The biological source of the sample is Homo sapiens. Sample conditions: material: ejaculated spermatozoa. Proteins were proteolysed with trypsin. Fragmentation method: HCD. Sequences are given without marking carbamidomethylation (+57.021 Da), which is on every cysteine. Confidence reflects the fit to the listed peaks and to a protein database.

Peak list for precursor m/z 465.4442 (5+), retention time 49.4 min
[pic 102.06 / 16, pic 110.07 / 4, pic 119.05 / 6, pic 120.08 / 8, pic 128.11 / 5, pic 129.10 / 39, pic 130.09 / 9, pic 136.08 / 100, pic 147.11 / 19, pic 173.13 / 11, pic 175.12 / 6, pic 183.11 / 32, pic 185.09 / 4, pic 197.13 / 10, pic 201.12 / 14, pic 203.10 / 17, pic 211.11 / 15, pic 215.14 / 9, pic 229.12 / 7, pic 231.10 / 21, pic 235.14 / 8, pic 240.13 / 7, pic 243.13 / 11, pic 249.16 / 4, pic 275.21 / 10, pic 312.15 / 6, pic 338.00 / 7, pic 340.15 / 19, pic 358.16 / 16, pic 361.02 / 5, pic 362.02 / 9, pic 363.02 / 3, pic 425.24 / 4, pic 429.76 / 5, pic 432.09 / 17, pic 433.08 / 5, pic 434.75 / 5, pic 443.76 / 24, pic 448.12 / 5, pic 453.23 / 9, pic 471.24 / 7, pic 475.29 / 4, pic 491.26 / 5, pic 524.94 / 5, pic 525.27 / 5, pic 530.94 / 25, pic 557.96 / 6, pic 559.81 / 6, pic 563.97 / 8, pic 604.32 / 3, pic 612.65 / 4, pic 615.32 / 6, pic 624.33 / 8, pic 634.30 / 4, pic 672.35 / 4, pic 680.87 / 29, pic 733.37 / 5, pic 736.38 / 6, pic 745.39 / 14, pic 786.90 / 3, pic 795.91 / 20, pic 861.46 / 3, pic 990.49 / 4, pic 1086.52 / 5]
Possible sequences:
1) EVELYVTEIEKEKEEAEKK - very high
Mods: none | Formula: C102H167N23O38 | Theoretical neutral mass: 2322.1842 Da | Precursor mass error: +0.2 ppm | Backbone bonds with an ion: 16 of 18 | From protein: Proteasome subunit alpha-type 8 (PSMA8, Q8TAA3) | Observed mass: 2322.185 Da | Residues the ladder does not order: E1-V2, A16-E17
Fragment annotation: [(102.06, "a(1)"), (129.10, "y(1)-H2O"), (130.09, "y(1)-NH3"), (136.08, "Y immonium"), (147.11, "y(1)"), (201.12, "a(2)"), (203.10, "internal TE-CO"), (211.11, "b(2)-H2O"), (215.14, "internal EL-CO"), (229.12, "b(2)"), (231.10, "internal TE"), (243.13, "internal EL"), (275.21, "y(2)"), (340.15, "b(3)-H2O"), (358.16, "b(3)"), (453.23, "b(4)-H2O"), (471.24, "b(4)"), (475.29, "y(4)"), (530.94, "b(13) 3+"), (559.81, "y(9) 2+"), (563.97, "y(14) 3+"), (604.32, "y(5)"), (615.32, "y(10)-H2O 2+"), (624.33, "y(10) 2+"), (634.30, "b(5)"), (672.35, "y(11)-NH3 2+"), (680.87, "y(11) 2+"), (733.37, "b(6)"), (736.38, "y(12)-H2O 2+"), (745.39, "y(12) 2+"), (786.90, "b(13)-H2O 2+"), (795.91, "b(13) 2+"), (861.46, "y(7)"), (990.49, "y(8)")]